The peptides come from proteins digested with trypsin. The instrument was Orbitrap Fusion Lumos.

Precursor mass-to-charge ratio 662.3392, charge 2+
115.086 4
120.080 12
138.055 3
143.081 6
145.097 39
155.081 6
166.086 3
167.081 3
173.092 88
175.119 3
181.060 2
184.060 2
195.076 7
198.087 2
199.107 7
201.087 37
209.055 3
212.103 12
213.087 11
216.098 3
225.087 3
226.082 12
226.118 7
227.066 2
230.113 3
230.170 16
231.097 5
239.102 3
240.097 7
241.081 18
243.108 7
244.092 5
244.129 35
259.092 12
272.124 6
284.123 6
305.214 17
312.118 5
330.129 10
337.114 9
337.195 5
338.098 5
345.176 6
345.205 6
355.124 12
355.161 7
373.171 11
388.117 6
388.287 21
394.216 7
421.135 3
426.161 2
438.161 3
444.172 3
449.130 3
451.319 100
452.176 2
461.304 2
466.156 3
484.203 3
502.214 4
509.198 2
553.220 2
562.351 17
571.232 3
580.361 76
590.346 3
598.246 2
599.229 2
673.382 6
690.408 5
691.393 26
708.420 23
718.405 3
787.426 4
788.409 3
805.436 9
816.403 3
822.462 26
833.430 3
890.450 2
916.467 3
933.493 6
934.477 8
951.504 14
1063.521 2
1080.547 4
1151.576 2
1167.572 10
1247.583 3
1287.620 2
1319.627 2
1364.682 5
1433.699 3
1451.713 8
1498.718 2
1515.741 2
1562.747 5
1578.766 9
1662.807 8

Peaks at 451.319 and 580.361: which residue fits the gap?
A difference of 129.042 is observed; it matches glutamate (E), residue mass 129.043.

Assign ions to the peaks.
451.319 (y1 +K[TMTpro]); 580.361 (y2 +E); 708.420 (y3 +Q); 822.462 (y4 +N); 951.504 (y5 +E); 1080.547 (y6 +E); 1151.576 (y7 +A); 173.092 (b2 +TA); 244.129 (b3 +A); 373.171 (b4 +E); 502.214 (b5 +E); 562.351 (y2-H2O); 690.408 (y3-H2O); 691.393 (y3-NH3); 805.436 (y4-NH3); 933.493 (y5-H2O); 934.477 (y5-NH3); 1063.521 (y6-NH3); 155.081 (b2-H2O); 226.118 (b3-H2O); 355.161 (b4-H2O); 484.203 (b5-H2O); 598.246 (b6-H2O); 599.229 (b6-NH3); 145.097 (a2); 345.176 (a4); 115.086 (int AA-CO); 143.081 (int AA); 201.087 (int AE); 216.098 (int EN-CO); 226.082 (int EN-H2O); 231.097 (int EE-CO); 241.081 (int EE-H2O); 243.108 (int NQ); 244.092 (int EN); 259.092 (int EE); 272.124 (int AAE); 312.118 (int AEE-H2O); 330.129 (int AEE); 444.172 (int AEEN); 305.214 (cleaved tag)

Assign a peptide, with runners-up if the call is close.
TAAEENQEK[TMTpro], probability 0.99

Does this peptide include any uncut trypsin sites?
None present.

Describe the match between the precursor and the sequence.
Calculated m/z 662.3392 implies an error of 0.0 ppm.

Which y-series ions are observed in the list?
y1, y2, y3, y4, y5, y6 and y7.

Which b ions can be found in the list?
b2, b3, b4 and b5.